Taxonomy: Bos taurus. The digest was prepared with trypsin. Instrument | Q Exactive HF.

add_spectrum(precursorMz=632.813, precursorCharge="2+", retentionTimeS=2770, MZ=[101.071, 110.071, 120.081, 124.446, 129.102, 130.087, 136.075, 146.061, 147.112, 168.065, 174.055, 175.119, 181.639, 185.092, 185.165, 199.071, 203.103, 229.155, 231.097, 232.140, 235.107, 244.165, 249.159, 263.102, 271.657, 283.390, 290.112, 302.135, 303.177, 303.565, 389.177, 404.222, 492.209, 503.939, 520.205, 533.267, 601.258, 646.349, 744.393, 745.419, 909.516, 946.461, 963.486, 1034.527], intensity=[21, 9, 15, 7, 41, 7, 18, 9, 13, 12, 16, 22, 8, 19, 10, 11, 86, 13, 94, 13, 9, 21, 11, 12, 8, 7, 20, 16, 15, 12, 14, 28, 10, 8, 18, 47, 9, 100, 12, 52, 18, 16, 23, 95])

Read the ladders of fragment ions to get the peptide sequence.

The 2+ precursor ion, m/z 632.813, has neutral mass 1263.611 Da.

Stepping through the y ions from the C-terminus, beginning from water plus a proton (19.018):
y1 175.119: +156.101 = R
y2 232.140: +57.021 = G
y3 303.177: +71.037 = A
y4 404.222: +101.045 = T
y5 533.267: +129.045 = E
y6 646.349: +113.082 = L/I
y7 745.419: +99.070 = V
y? 963.486: +218.067 = a mass that would fit A + M(+15.99), or M + S
y? 1034.527: +71.041 = A
From the last y ion to the whole peptide (MH+): 230.09 = a mass that would fit E + T, or M + V

b ladder from the N-terminus, baseline proton = 1.007:
b2 231.097: +230.090 = a mass that would fit E + T, or M + V
b3 302.135: +71.038 = A
b? 520.205: +218.070 = a mass that would fit A + M(+15.99), or M + S

Sequence with mass gaps: <gap 230.090>A<gap 218.070>VLETAGR. Read L as L or I.

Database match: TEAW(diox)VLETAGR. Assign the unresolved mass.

230.090: TE, 230.090 by calculation
218.070: W(diox), 218.069 by calculation
The whole peptide comes to 1263.610 Da, against 1263.611 measured.

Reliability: strong
Assignments:
- 646.349: y6
- 1034.527: y9
- 231.097: b2
- 203.103: a2
- 745.419: y7
- 533.267: y5
- 404.222: y4
- 963.486: y8
- 175.119: y1
- 290.112: int(AW(diox))
- 520.205: b4
- 302.135: b3
- 946.461: y8-NH3
- 303.177: y3
- 232.140: y2
- 492.209: a4
- 601.258: b5-H2O